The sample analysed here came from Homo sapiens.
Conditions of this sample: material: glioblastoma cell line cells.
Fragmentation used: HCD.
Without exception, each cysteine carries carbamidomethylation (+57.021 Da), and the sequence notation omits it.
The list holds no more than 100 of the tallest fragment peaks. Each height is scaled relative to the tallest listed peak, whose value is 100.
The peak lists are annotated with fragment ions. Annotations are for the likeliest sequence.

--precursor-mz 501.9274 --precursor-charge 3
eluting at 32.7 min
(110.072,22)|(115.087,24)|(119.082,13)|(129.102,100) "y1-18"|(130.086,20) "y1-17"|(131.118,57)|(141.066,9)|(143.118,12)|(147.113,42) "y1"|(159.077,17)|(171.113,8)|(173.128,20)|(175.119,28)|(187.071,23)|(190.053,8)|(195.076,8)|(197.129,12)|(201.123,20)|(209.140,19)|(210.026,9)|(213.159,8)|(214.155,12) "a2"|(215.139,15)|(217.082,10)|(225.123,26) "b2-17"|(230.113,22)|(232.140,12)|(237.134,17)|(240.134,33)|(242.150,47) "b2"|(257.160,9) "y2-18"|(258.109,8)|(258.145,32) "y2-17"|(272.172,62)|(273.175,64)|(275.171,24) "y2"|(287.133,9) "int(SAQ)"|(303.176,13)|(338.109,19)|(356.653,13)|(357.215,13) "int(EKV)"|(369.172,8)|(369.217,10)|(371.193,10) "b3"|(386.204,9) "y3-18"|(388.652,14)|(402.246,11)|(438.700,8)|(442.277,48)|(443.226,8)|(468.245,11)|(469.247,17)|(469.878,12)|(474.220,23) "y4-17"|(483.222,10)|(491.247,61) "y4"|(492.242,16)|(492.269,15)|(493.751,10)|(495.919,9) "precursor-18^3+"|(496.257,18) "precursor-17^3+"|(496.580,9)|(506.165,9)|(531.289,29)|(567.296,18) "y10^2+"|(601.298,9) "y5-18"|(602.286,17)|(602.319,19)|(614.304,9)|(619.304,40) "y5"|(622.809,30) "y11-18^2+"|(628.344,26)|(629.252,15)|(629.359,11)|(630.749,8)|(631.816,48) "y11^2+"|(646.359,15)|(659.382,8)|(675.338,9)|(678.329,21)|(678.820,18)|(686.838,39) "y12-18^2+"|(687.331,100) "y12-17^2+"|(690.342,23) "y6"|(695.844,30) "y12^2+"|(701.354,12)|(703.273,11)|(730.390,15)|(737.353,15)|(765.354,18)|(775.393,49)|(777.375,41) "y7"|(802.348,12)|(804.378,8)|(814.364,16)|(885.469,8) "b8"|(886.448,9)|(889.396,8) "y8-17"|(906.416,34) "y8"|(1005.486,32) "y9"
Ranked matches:
1. LQEKVESAQSEQK, very strong
Modifications: none
Formula: C62H106N18O25
From protein: Nuclear cap-binding protein subunit 1 (NCBP1, Q09161)
Protein's organism: Homo sapiens
Precursor neutral mass: 1502.760 Da
Residues whose order the peaks leave open: S10-E11